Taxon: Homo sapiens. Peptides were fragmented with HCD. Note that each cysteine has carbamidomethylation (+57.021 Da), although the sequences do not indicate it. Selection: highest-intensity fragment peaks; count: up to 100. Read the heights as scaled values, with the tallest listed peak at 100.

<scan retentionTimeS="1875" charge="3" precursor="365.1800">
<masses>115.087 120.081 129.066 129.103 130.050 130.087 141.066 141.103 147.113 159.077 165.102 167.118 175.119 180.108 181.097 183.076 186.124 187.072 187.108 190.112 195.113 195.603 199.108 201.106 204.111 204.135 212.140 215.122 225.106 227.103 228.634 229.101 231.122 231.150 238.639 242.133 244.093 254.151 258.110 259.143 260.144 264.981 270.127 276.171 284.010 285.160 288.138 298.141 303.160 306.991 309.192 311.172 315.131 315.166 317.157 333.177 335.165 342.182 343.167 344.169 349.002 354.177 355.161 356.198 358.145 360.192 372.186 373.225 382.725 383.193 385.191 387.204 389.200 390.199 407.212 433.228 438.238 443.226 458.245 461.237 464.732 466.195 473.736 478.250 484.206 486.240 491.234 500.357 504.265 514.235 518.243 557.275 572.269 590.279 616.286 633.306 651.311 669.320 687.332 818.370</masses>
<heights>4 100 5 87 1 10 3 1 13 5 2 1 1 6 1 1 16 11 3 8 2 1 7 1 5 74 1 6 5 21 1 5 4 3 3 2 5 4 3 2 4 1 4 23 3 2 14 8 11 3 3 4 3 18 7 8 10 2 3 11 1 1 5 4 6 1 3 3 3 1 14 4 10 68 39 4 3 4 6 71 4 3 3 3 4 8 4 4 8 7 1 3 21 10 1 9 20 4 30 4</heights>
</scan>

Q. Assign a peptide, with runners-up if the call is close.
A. {"FKMPEAGEGK": "very likely"}

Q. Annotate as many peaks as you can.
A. y1 = 147.113, y2 = 204.135, y3 = 333.177, y4 = 390.199, y4^2+ = 195.603, y5 = 461.237, y5^2+ = 231.122, y6 = 590.279, y7 = 687.332, y7^2+ = 344.169, y8 = 818.370, y9^2+ = 473.736, b2 = 276.171, b3 = 407.212, b3^2+ = 204.111, b4 = 504.265, b5 = 633.306, b5^2+ = 317.157, y1-H2O = 129.103, y1-NH3 = 130.087, y2-H2O = 186.124, y2-NH3 = 187.108, y3-H2O = 315.166, y4-H2O = 372.186, y5-H2O = 443.226, y6-H2O = 572.269, y7-H2O = 669.320, y7-H2O^2+ = 335.165, y9-H2O^2+ = 464.732, b2-NH3 = 259.143, b3-H2O = 389.200, b5-NH3 = 616.286, int(AG) = 129.066, int(GE-CO) = 159.077, int(GE) = 187.072, int(PE-CO) = 199.108, int(MP-CO) = 201.106, int(PE) = 227.103, int(MP) = 229.101, int(GEG) = 244.093, int(EAG) = 258.110, int(KM) = 260.144, int(PEA) = 298.141, int(AGEG) = 315.131, int(PEAG) = 355.161, int(MPE) = 358.145, int(PEAGE) = 484.206, int(KMPE) = 486.240, Imm-F = 120.081